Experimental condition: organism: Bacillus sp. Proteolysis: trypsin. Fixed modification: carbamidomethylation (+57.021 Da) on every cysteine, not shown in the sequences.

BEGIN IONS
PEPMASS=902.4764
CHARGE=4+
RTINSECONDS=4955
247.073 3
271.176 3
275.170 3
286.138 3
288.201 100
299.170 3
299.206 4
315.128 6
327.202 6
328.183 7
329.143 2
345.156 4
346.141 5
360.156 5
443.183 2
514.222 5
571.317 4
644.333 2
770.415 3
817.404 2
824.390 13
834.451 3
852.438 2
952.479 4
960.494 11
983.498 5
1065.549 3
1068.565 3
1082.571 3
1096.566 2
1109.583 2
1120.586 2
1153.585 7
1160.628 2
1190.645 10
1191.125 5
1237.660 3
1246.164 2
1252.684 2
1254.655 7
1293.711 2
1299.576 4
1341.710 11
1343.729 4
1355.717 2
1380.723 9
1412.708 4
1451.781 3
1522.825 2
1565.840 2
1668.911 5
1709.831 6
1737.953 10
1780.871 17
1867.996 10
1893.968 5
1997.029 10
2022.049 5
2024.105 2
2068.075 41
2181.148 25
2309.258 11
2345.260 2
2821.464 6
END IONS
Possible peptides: {"GGVIMDVINAEQAKIAEEAGAVAVMALERVPADIR": "highly likely"}
Formula: C155H264N44O50S2
Calculated monoisotopic mass: 3605.8909 Da
Share of listed intensity explained: 60%
Bonds covered: 10 of 34
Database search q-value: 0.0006
Observed mass: 3605.876 Da
Residues the ladder does not order: G1-I4, M5-E11, A16-E17, E18-A19, G20-V30, P31-D33, I34-R35
Annotation:
  288.201 y2
  571.317 y5
  834.451 y16++
  1867.996 y18
  2068.075 y20
  2181.148 y21
  2309.258 y22
  1190.645 y23++
  1254.655 y24++
  327.202 b4
  770.415 b15++
  271.176 y2-NH3
  1252.684 y11-H2O
  1522.825 y14-NH3
  1082.571 y21-NH3++
  1246.164 y24-NH3++
  952.479 b10-H2O
  299.206 a4
  247.073 internal MD
  299.170 internal INA
  315.128 internal NAE
  328.183 internal DVI
  329.143 internal AEQ
  346.141 internal MDV
  360.156 internal IMD
  443.183 internal NAEQ